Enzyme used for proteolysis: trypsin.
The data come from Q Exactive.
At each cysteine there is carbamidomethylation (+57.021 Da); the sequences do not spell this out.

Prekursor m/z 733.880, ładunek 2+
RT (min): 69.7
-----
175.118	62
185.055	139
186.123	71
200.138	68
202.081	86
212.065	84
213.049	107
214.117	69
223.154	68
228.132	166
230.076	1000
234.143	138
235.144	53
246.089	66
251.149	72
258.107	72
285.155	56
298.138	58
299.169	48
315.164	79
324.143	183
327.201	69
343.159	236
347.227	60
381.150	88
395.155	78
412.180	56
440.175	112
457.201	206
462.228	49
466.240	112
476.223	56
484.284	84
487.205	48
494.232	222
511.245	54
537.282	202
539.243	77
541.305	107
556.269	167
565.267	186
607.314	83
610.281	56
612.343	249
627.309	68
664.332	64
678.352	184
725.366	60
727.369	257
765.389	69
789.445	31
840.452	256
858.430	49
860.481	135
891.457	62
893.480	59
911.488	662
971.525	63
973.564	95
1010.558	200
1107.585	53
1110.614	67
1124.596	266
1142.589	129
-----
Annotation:
234.143  y2 +SK
347.227  y3 +I
484.284  y4 +H
541.305  y5 +G
612.343  y6 +A
727.369  y7 +D
840.452  y8 +I
911.488  y9 +A
1010.558  y10 +V
1124.596  y11 +N
230.076  b2 +DN
343.159  b3 +L
457.201  b4 +N
556.269  b5 +V
627.309  b6 +A
893.480  y9-H2O
212.065  b2-H2O
213.049  b2-NH3
440.175  b4-NH3
539.243  b5-NH3
610.281  b6-NH3
202.081  a2
315.164  a3
725.366  p-NH3 2+
186.123  int NV-CO
200.138  int NL-CO
214.117  int NV
223.154  int HI-CO
228.132  int NL
251.149  int HI
285.155  int NVA
327.201  int LNV
381.150  int DAGH
Peptide candidates: {"DNLNVAIDAGHISK": 0.99}
Mods: none | Molecular formula: C62H103N19O22 | Intensity explained: 66% | Cleavages seen: 11 of 13 | Neutral mass: 1465.745 Da